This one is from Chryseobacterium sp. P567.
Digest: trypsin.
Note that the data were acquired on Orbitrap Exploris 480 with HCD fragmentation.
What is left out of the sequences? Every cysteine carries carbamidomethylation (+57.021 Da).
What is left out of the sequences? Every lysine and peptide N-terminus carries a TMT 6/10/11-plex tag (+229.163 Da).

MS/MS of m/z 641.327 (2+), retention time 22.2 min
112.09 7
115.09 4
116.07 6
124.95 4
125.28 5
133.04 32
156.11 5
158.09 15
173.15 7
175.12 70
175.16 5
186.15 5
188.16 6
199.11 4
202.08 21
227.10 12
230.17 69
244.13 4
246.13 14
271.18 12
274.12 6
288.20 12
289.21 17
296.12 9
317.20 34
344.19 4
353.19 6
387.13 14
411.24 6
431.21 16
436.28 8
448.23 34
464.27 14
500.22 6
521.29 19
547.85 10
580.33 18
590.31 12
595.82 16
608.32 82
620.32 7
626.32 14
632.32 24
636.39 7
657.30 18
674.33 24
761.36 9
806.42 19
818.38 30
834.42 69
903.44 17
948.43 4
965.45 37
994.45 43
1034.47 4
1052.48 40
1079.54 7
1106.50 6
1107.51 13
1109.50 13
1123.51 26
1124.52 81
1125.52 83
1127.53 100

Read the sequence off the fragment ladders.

The neutral mass is 1280.639 Da for the 2+ precursor at m/z 641.327.

Reading the y ions from the C-terminus, with water plus a proton (19.018) as the start:
y1 175.12: +156.10 = R
y2 288.20: +113.08 = L/I
y3 448.23: +160.03 = C(+57.02)
y5 674.33: +226.10 = a gap that could be E + P
y6 761.36: +87.03 = S
y7 818.38: +57.02 = G
y8 965.45: +147.07 = F
MH+ minus the last y ion: 316.20 = S with the terminal +229.16

Starting from a proton (1.007), the b series reads from the N-terminus:
b1 317.20: +316.19 = S with the terminal +229.16
b2 464.27: +147.07 = F
b3 521.29: +57.02 = G
b4 608.32: +87.03 = S
b6 834.42: +226.10 = a gap that could be E + P
b7 994.45: +160.03 = C(+57.02)
Remainder from the last b ion to MH+ minus water: 269.19 = a gap that could be L/I + R

What the steps support is SFGS{226.10}CLR; they leave the rest open. L stands for leucine or isoleucine, which have the same mass.

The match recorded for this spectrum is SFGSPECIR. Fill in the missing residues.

226.10 = PE (calculated 226.095)
The whole peptide comes to 1280.639 Da, against 1280.639 measured.

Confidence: 0.99
Ion assignments:
m/z 175.12: y1
m/z 288.20: y2
m/z 448.23: y3
m/z 674.33: y5
m/z 761.36: y6
m/z 818.38: y7
m/z 965.45: y8
m/z 317.20: b1
m/z 464.27: b2
m/z 521.29: b3
m/z 608.32: b4
m/z 834.42: b6
m/z 994.45: b7
m/z 158.09: y1-NH3
m/z 271.18: y2-NH3
m/z 431.21: y3-NH3
m/z 657.30: y5-NH3
m/z 948.43: y8-NH3
m/z 590.31: b4-H2O
m/z 289.21: a1
m/z 436.28: a2
m/z 580.33: a4
m/z 806.42: a6
m/z 632.32: p-H2O^2+
m/z 199.11: internal-PE-CO
m/z 227.10: internal-PE
m/z 246.13: internal-CI-CO
m/z 274.12: internal-CI
m/z 387.13: internal-PEC
m/z 500.22: internal-PECI
m/z 112.09: imm. R-NH3
m/z 133.04: imm. C(cam)
m/z 230.17: intact tag